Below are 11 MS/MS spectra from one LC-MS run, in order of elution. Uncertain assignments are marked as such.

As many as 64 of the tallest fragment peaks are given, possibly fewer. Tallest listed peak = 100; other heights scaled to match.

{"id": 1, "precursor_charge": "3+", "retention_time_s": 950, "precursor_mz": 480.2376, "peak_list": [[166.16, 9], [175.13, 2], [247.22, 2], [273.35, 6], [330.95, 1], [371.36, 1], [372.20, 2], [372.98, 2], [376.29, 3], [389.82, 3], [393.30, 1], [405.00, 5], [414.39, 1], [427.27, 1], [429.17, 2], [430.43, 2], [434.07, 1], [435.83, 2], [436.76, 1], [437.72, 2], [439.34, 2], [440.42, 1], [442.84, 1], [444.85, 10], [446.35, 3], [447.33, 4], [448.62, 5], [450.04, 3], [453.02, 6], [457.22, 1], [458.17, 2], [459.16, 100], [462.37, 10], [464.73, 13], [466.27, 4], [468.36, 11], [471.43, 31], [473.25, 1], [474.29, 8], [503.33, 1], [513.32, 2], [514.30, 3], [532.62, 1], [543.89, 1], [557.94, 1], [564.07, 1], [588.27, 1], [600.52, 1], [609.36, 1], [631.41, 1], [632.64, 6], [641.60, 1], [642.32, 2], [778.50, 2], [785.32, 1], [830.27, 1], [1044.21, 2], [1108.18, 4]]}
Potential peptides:
#1 [TMT6plex]-C[Carbamidomethyl]LEM[Oxidation]DVDRR, 0.90
Chemical formula: C54[13C]4H100N17[15N]O20S2
Theoretical neutral mass: 1437.6907 Da
Protein's organism: Homo sapiens
Order taken from the database: C1-L2, E3-D5
Peak labels:
y2^2+	166.16
y4^2+	273.35
y3-17	429.17
y3	446.35
y7^2+	468.36
parent-18^3+	474.29
b8^2+	632.64

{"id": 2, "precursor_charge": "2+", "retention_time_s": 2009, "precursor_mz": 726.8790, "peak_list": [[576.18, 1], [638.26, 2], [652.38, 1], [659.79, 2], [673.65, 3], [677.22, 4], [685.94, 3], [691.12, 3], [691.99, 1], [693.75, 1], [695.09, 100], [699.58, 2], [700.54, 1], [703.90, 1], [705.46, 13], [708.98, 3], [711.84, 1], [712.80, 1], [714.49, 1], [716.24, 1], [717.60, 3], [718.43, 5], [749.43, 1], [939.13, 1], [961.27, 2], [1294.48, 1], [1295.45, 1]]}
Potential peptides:
#1 [TMT6plex]-SC[Carbamidomethyl]VQSAVGM[Oxidation]LR, 0.90
Chemical formula: C56[13C]4H106N17[15N]O19S2
Theoretical neutral mass: 1451.7428 Da
Protein's organism: Homo sapiens
Order taken from the database: S1-R11
Peak labels:
parent-18^2+	717.60

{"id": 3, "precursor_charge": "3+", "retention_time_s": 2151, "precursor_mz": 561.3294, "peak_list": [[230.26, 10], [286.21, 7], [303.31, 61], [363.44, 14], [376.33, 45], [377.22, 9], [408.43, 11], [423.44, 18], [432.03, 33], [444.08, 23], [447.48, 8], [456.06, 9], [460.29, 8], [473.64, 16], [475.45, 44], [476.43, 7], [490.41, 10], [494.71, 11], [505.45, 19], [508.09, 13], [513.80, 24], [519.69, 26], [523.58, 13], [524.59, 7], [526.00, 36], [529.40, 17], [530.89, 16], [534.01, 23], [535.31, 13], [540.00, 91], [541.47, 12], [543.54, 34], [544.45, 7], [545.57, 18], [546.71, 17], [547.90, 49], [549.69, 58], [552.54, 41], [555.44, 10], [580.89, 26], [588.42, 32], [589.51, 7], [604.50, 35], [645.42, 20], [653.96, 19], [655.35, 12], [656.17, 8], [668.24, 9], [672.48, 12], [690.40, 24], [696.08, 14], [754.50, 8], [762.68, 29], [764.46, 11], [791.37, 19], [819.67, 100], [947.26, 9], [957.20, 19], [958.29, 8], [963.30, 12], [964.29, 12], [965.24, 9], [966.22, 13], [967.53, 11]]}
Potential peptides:
#1 [TMT6plex]-HTAEFAAHLVK[TMT6plex], 0.98
Chemical formula: C72[13C]8H126N18[15N]2O19
Theoretical neutral mass: 1680.9717 Da
Protein's organism: Homo sapiens
Order taken from the database: H1-E4
Peak labels:
y4^2+	363.44
y1	376.33
y1 iso1	377.22
b5^2+	408.43
b6^2+	444.08
y2	475.45
y2 iso1	476.43
y7^2+	508.09
b8^2+	547.90
parent-18^3+	555.44
y3	588.42
y3 iso1	589.51
b9^2+	604.50
b10^2+	653.96
b4	668.24

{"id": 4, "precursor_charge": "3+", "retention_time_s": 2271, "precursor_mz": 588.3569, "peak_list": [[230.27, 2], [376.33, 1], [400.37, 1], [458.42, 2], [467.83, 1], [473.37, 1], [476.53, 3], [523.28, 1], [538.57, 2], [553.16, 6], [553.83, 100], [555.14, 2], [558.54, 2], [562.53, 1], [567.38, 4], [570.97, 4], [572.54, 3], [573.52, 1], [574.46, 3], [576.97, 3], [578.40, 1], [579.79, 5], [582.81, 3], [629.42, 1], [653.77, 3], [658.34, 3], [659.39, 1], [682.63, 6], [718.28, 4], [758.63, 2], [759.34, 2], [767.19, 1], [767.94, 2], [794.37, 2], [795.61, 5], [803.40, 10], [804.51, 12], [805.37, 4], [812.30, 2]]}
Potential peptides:
#1 [TMT6plex]-VELSPGPPK[TMT6plex]PAGR, 0.90
Chemical formula: C74[13C]8H137N19[15N]2O21
Theoretical neutral mass: 1762.0507 Da
Protein's organism: Homo sapiens
Order taken from the database: V1-E2, L3-S4, P5-G6, P7-K9, P10-R13
Peak labels:
b2	458.42
y7^2+	476.53
y9^2+	553.83
b4	658.34
b4 iso1	659.39
b9^2+	682.63

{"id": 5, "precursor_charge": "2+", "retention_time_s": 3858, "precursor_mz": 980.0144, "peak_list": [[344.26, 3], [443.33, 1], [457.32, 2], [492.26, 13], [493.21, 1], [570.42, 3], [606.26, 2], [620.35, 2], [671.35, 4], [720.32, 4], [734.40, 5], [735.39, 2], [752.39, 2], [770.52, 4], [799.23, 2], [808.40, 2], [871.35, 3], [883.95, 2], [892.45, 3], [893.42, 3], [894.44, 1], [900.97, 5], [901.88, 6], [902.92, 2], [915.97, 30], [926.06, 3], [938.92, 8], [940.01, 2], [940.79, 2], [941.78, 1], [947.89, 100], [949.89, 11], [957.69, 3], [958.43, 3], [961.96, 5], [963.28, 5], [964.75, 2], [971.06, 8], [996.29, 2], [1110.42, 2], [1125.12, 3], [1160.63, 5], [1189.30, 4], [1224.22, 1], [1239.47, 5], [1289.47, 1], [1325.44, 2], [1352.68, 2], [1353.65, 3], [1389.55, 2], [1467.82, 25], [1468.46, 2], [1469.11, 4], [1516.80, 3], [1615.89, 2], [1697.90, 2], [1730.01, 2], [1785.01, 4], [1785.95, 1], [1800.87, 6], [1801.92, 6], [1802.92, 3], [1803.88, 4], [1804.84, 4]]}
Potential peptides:
#1 [TMT6plex]-NLLTVTSSDEM[Oxidation]M[Oxidation]K[TMT6plex], 0.90
Chemical formula: C76[13C]8H145N17[15N]2O29S2
Theoretical neutral mass: 1958.0106 Da
Protein's organism: Homo sapiens
Order taken from the database: S8-D9, E10-K13
Peak labels:
b1	344.26
b2	457.32
y6-18^2+	492.26
b3	570.42
b4	671.35
b5	770.52
y12^2+	808.40
b6	871.35
b7	958.43
parent-18^2+	971.06
b9	1160.63
y10	1389.55

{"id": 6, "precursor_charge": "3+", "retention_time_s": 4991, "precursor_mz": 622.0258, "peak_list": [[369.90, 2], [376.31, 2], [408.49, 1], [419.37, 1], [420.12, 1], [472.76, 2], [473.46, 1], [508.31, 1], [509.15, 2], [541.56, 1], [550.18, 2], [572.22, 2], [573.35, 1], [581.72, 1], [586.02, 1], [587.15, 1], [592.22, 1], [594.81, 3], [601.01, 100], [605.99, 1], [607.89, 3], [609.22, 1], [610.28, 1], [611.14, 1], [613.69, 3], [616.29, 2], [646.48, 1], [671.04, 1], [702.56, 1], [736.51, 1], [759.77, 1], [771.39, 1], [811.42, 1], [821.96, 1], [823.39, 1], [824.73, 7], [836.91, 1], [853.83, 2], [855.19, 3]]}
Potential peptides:
#1 [TMT6plex]-VK[TMT6plex]EEAM[Oxidation]EILTAR, 0.90
Chemical formula: C75[13C]8H144N18[15N]2O25S
Theoretical neutral mass: 1863.0541 Da
Protein's organism: Homo sapiens
Order taken from the database: V1-E4, A5-R12
Peak labels:
b4^2+	472.76
parent-18^3+	616.29

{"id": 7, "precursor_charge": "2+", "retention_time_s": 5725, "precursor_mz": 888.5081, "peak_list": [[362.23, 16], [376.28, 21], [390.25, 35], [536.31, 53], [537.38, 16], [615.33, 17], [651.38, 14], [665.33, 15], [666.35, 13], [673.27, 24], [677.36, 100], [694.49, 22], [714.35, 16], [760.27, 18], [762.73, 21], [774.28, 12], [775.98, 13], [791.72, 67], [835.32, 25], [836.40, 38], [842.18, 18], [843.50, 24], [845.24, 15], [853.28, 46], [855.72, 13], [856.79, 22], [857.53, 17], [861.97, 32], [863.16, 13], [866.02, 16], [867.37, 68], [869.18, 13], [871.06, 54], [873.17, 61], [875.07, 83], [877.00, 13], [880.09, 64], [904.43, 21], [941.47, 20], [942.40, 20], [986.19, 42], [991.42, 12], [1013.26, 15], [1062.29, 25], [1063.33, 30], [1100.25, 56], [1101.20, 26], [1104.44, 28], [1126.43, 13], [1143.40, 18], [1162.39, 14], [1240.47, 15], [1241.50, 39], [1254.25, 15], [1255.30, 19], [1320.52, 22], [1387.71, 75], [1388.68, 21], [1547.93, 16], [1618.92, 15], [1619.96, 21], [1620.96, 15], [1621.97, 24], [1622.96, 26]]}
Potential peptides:
#1 [TMT6plex]-NLGTVGAVALDC[Carbamidomethyl]K[TMT6plex], 0.90
Chemical formula: C71[13C]8H136N18[15N]2O23S
Theoretical neutral mass: 1775.0017 Da
Protein's organism: Homo sapiens
Order taken from the database: N1-T4, G6-V8, A9-L10
Peak labels:
y1	376.28
y2	536.31
y2 iso1	537.38
b4	615.33
y3	651.38
b5	714.35
y5	835.32
b8	941.47
y8	1062.29
b11	1240.47

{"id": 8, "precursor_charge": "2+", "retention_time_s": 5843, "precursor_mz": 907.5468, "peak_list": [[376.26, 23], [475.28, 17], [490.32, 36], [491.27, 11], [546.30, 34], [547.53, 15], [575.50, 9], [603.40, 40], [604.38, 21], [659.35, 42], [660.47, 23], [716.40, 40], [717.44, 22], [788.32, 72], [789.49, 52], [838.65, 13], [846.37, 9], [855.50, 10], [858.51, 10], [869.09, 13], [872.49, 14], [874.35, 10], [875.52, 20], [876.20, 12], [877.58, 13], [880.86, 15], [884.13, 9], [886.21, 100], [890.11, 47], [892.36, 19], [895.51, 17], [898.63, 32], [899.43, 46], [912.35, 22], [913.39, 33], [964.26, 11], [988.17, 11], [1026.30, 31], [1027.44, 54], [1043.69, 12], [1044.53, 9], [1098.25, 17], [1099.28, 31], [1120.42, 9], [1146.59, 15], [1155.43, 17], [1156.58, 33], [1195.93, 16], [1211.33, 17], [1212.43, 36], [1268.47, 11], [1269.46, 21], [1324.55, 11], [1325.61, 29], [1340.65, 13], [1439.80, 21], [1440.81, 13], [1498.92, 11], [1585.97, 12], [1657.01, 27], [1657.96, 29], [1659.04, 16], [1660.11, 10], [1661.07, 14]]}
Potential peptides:
#1 [TMT6plex]-SGTALENPVLLNK[TMT6plex], 0.99
Chemical formula: C75[13C]8H142N18[15N]2O24
Theoretical neutral mass: 1813.0715 Da
Protein's organism: Homo sapiens
Order taken from the database: S1-G2, N7-V9
Peak labels:
y1	376.26
b3	475.28
y2	490.32
y2 iso1	491.27
b4	546.30
y3	603.40
y3 iso1	604.38
b5	659.35
b5 iso1	660.47
y4	716.40
y4 iso1	717.44
b6	788.32
y6-17	895.51
parent-18^2+	898.63
parent-17^2+	899.43
y11	1440.81

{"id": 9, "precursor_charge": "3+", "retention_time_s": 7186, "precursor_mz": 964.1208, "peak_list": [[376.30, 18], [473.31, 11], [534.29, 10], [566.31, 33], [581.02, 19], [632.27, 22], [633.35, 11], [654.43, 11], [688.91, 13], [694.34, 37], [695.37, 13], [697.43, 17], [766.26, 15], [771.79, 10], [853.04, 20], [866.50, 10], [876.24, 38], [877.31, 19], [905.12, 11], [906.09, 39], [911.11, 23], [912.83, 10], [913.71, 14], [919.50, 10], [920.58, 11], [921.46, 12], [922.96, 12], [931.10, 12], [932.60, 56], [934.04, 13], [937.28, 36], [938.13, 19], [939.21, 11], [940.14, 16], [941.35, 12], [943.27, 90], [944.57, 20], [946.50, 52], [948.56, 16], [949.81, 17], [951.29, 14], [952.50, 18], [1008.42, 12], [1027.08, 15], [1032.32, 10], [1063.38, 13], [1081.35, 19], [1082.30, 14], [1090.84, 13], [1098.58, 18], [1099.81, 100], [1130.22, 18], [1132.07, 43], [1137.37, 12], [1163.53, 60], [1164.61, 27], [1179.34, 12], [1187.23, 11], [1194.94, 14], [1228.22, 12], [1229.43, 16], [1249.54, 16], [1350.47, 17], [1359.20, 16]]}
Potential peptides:
#1 [TMT6plex]-EC[Carbamidomethyl]LPM[Oxidation]PSMNSAAQFC[Carbamidomethyl]NIC[Carbamidomethyl]SAK[TMT6plex], 0.70
#2 [TMT6plex]-EC[Carbamidomethyl]LPMPSM[Oxidation]NSAAQFC[Carbamidomethyl]NIC[Carbamidomethyl]SAK[TMT6plex], 0.20
Protein's organism: Homo sapiens
Peak labels (best match):
y1	376.30
y3	534.29
b3	632.27
b3 iso1	633.35
y4	694.34
y4 iso1	695.37
b5	876.24
b5 iso1	877.31
y6	921.46
y16^2+	1008.42
y7-18	1063.38
y7 or y17^2+	1081.35
y18^2+	1130.22
a8	1163.53
b18^2+	1179.34

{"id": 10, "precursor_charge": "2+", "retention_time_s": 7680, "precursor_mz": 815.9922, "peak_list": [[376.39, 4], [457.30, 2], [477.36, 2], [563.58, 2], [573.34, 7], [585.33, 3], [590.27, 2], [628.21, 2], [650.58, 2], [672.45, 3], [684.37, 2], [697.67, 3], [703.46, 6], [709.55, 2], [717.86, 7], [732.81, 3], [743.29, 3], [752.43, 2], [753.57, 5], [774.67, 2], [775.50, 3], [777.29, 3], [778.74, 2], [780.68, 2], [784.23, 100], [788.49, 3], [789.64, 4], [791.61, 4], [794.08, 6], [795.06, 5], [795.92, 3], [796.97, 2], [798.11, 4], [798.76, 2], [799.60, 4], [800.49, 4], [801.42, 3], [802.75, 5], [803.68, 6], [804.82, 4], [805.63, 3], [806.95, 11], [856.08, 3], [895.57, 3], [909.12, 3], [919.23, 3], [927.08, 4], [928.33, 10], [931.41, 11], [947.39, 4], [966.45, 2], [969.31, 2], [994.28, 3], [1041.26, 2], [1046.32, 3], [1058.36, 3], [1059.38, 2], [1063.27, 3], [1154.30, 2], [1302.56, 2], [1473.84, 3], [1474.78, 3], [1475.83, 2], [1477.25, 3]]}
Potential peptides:
#1 [TMT6plex]-VQQVEDLLTK[TMT6plex], 0.99
Chemical formula: C67[13C]8H129N15[15N]2O22
Theoretical neutral mass: 1629.9707 Da
Protein's organism: Homo sapiens
Order taken from the database: E5-D6
Peak labels:
y1	376.39
b2	457.30
y2	477.36
y3-17	573.34
b3	585.33
y3	590.27
b4	684.37
y4	703.46
parent-18^2+	806.95
b6	928.33
y6	947.39
y9	1302.56

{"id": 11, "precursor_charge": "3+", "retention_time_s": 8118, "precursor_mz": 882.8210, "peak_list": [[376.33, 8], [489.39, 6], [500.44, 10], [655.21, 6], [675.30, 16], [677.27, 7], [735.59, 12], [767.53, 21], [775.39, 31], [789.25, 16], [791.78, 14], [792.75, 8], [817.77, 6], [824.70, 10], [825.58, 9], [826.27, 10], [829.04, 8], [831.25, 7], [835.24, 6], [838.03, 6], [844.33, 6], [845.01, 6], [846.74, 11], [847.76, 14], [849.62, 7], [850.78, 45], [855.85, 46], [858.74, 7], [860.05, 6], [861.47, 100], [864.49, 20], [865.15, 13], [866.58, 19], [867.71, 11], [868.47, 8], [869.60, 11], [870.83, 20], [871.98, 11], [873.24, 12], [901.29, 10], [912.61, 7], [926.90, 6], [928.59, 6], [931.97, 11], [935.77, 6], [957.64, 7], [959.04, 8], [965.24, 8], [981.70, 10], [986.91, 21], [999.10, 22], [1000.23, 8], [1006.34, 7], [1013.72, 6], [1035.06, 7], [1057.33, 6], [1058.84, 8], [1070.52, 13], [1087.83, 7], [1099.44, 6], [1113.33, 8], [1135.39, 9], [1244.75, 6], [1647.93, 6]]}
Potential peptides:
#1 [TMT6plex]-LVAGLTANEGSQYNPQVADLK[TMT6plex], 0.90
Chemical formula: C111[13C]8H194N28[15N]2O37
Theoretical neutral mass: 2645.4430 Da
Protein's organism: Homo sapiens
Order taken from the database: L1-T6, N8-E9, G10-Y13, Q16-V17, A18-D19
Peak labels:
y1	376.33
y2	489.39
y7^2+	500.44
y4	675.30
b13^2+	767.53
y12^2+	775.39
b14^2+	824.70
b7	855.85
b15^2+	873.24
y15^2+	931.97
y7-18	981.70
b17^2+	986.91
b19-18^2+ or a9	1070.52
b14	1647.93

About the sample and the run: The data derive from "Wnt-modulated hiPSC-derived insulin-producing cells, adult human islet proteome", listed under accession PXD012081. Derived from Homo sapiens. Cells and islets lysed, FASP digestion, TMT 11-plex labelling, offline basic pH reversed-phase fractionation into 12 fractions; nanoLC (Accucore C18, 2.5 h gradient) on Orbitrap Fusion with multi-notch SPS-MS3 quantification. The sample: run type: fraction series; material: hiPSC-derived pancreatic endocrine cells and adult pancreatic islets (mixed in TMT pool); extract: basic pH reversed-phase peptide fraction. The peptides result from digestion with trypsin. The fragmentation method was CID, and the measurements were made on Orbitrap Fusion. Fragment masses are of low resolution, good to about 0.5 m/z.